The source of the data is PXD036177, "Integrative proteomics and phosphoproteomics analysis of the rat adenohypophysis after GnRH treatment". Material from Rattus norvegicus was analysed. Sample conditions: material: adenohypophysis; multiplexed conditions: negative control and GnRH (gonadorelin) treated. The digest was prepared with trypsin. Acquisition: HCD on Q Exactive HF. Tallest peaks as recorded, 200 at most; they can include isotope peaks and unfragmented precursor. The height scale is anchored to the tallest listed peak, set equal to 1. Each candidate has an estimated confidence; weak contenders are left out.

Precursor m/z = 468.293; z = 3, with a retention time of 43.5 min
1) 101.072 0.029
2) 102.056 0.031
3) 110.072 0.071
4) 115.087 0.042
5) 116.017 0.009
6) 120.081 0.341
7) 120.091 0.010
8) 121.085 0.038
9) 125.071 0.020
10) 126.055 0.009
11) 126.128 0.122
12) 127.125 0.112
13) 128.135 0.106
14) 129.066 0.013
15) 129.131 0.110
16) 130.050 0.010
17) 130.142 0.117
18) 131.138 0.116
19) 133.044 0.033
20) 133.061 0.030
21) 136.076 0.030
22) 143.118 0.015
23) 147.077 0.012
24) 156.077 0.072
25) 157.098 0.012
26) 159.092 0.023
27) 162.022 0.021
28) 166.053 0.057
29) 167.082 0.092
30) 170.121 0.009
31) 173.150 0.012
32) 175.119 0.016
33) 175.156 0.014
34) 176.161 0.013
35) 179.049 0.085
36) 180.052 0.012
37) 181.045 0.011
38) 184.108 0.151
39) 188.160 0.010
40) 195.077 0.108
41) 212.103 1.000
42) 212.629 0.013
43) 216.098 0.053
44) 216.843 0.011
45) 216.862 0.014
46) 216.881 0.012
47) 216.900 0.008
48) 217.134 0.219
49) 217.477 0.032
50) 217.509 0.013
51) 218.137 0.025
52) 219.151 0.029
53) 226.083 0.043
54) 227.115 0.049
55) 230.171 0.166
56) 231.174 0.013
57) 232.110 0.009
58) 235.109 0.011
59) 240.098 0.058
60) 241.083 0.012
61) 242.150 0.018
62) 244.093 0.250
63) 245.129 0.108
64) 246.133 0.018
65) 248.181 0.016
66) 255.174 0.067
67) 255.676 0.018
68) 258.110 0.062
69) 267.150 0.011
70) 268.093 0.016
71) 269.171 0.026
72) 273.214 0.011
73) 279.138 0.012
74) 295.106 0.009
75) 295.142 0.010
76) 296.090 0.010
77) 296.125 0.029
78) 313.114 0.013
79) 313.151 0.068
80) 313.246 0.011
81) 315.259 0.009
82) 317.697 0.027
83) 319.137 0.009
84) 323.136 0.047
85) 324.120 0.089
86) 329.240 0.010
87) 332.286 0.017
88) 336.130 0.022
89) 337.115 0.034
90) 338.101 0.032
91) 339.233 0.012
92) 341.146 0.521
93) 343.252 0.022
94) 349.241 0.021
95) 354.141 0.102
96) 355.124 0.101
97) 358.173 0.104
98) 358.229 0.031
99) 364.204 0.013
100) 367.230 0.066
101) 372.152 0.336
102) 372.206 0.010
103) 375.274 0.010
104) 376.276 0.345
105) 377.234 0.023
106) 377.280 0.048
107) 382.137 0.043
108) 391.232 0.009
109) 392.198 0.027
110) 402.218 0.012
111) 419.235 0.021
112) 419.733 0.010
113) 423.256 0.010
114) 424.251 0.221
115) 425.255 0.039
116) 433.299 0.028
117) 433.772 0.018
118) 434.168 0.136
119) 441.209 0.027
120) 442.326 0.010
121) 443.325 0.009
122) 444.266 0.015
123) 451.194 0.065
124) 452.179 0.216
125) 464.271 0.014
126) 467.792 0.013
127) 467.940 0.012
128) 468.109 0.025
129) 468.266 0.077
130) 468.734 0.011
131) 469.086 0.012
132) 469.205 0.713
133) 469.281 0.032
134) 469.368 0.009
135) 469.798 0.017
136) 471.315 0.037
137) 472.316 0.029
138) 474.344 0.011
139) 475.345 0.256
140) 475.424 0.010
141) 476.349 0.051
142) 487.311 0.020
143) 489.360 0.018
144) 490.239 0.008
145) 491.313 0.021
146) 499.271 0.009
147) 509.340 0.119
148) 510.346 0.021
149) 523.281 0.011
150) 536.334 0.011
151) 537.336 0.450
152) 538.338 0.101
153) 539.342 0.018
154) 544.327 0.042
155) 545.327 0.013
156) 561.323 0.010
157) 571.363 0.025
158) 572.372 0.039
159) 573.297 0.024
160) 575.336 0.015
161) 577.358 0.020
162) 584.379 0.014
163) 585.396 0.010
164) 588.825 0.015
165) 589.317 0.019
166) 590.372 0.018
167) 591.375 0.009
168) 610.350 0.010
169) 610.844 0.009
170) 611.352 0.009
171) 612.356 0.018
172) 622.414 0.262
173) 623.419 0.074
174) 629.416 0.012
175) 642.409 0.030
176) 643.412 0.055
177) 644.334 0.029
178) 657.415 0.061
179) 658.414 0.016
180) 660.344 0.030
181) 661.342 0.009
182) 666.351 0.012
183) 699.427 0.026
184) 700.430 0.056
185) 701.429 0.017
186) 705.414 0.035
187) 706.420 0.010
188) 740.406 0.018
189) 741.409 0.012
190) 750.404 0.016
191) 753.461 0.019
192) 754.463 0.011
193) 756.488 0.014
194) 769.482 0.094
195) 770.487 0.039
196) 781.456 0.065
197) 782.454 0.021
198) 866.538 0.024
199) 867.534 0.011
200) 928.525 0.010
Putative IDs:
* [TMT6plex]-HGIPFFVK[TMT6plex], secure
Theoretical neutral mass: 1401.8538 Da; Intensity explained: 34%; Cleavages seen: 7 of 7; Order not fixed by the main ion series: none
Fragment assignments: 110.072 immonium H, 120.081 immonium F, 121.085 immonium F M+1, 126.128 reporter ion, 127.125 reporter ion, 128.135 reporter ion, 129.131 reporter ion, 130.142 reporter ion, 131.138 reporter ion, 212.629 b2++, 230.171 cleaved tag, 231.174 cleaved tag M+1, 269.171 b3++, 317.697 b4++, 339.233 a1, 367.230 b1, 376.276 y1, 377.280 y1 M+1, 391.232 b5++, 392.198 PFF internal, 424.251 b2, 425.255 b2 M+1, 433.772 y5++, 475.345 y2, 476.349 y2 M+1, 509.340 a3, 510.346 a3 M+1, 537.336 b3, 538.338 b3 M+1, 539.342 b3 M+2, 622.414 y3, 623.419 y3 M+1, 753.461 a5, 754.463 a5 M+1, 769.482 y4, 770.487 y4 M+1, 781.456 b5, 782.454 b5 M+1, 866.538 y5, 867.534 y5 M+1, 928.525 b6